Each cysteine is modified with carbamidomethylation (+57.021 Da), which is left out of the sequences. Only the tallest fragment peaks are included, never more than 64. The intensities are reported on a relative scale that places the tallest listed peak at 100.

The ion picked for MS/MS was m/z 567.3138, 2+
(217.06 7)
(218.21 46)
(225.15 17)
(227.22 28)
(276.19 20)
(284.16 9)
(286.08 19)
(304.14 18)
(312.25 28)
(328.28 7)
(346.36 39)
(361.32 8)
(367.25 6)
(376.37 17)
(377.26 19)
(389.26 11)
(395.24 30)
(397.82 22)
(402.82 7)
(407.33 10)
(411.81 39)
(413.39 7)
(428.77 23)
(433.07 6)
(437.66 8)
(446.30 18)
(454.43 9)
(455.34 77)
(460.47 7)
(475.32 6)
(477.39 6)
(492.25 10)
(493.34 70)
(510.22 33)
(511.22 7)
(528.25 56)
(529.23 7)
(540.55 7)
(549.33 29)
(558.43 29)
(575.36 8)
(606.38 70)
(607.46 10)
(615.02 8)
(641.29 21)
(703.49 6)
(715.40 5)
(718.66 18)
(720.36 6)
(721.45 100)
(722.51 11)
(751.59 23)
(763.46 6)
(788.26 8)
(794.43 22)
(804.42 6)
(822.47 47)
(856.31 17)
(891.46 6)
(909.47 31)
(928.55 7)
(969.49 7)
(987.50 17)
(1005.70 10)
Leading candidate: (-17.03)-QLSTDLFKAK
How sure: 99%
Alternative assignments: none
Calculated mass: 1132.6128 Da
Backbone bonds with an ion: 8 of 9
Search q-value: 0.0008
Protein match: Myosin-3 (myo-3, P12844)
Residues: 1489-1498
Observed mass: 1132.613 Da
Order not fixed by the main ion series: Q1-L2
Peak assignments:
218.21: y2+
346.36: y3+
493.34: y4+
606.38: y5+
721.45: y6+
361.32: y6++
822.47: y7+
411.81: y7++
909.47: y8+
455.34: y8++
225.15: b2+
312.25: b3+
528.25: b5+
641.29: b6+
788.26: b7+
987.50: b9+
328.28: y3-H2O+
475.32: y4-H2O+
703.49: y6-H2O+
804.42: y7-H2O+
891.46: y8-H2O+
395.24: b4-H2O+
510.22: b5-H2O+
969.49: b9-H2O+
284.16: a3+
558.43: parent-H2O++
529.23: b5+ iso1
607.46: y5+ iso1
722.51: y6+ iso1

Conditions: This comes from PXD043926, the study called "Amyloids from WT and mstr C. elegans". Species of origin: Caenorhabditis elegans. Experimental condition: strain: N2; genotype: wild type; material: whole worms; time: young adult; extract: amyloid enrichment (water-recovered, NaCl-precipitated insoluble fraction). Protease used: trypsin. Precursors were fragmented using HCD; instrument: Orbitrap Fusion Lumos. Fragment masses are of low resolution, good to about 0.5 m/z.